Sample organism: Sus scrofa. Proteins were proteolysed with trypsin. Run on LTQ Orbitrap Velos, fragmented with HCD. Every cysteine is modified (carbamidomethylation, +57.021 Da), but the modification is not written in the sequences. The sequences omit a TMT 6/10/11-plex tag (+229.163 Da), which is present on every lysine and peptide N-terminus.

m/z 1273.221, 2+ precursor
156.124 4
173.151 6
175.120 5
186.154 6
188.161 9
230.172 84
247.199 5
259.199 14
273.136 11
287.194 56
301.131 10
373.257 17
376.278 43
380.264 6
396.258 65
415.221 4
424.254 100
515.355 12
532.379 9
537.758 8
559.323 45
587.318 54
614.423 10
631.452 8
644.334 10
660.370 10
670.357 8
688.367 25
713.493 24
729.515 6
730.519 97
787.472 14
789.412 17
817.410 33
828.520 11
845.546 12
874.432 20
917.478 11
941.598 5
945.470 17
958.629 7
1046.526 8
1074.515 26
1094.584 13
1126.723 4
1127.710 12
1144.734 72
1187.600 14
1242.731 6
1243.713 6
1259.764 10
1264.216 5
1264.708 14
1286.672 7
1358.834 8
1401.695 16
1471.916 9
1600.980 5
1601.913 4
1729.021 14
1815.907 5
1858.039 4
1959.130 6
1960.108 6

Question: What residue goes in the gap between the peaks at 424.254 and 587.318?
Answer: The interval measures 163.064 and matches tyrosine (Y), residue mass 163.063.

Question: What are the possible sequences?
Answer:
- GHYTEGAELVDSVLDVVRK 0.99

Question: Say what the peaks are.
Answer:
424.254	b(2)
730.519	y(4)
230.172	cleaved tag
1144.734	y(8)
396.258	a(2)
287.194	b(1)
587.318	b(3)
559.323	a(3)
376.278	y(1)
817.410	b(5)
1074.515	b(8)
688.367	b(4)
713.493	y(4)-NH3
874.432	b(6)
945.470	b(7)
789.412	a(5)
1401.695	b(11)
1729.021	y(14)
1187.600	b(9)
1264.708	precursor-NH3++
259.199	a(1)
1127.710	y(8)-NH3
845.546	y(5)
515.355	y(2)-NH3
917.478	a(7)
828.520	y(5)-NH3
273.136	internal HY-CO
1259.764	y(9)
301.131	internal HY
660.370	a(4)
614.423	y(3)-NH3
532.379	y(2)
1471.916	y(11)
1358.834	y(10)
670.357	b(4)-H2O
631.452	y(3)
958.629	y(6)
1286.672	b(10)
1242.731	y(9)-NH3
1264.216	precursor-H2O++
941.598	y(6)-NH3
1815.907	b(15)
1126.723	y(8)-H2O
415.221	internal LVDS

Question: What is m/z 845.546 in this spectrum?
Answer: At m/z 845.546: y(5), corresponding to the last 5 residues (DVVRK), charge 1+.

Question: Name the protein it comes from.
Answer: Tubulin beta chain (TUBB, Q767L7), residues 104 to 122; it is shared, with other genes numbering 89.

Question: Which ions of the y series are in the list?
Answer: y1, y2, y3, y4, y5, y6, y8, y9, y10, y11 and y14.